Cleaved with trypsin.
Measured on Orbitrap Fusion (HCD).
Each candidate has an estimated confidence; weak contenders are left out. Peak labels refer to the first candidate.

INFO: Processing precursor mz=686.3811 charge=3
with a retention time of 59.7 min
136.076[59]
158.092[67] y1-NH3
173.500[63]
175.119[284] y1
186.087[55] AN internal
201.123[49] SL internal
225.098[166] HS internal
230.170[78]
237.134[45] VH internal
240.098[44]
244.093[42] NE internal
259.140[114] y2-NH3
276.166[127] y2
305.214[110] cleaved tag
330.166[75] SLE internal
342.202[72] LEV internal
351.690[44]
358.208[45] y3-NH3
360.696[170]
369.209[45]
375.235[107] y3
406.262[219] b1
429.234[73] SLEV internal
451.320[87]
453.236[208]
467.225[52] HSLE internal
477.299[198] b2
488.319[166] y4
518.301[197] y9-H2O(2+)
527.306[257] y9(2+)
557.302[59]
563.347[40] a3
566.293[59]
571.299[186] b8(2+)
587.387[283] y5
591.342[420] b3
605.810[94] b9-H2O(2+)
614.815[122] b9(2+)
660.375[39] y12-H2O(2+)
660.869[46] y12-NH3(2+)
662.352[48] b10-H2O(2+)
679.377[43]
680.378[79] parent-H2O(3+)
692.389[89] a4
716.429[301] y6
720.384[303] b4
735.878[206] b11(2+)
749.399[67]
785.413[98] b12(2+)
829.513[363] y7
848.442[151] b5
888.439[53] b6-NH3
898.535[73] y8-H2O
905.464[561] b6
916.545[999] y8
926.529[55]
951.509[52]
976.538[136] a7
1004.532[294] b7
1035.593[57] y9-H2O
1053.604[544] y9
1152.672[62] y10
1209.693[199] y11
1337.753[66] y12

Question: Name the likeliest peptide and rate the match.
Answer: (+304.21)-TANEQGVHSLEVLVTR, confident, 99%

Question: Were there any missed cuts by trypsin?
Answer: No missed sites.

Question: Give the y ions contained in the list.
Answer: y1, y2, y3, y4, y5, y6, y7, y8, y9, y10, y11 and y12.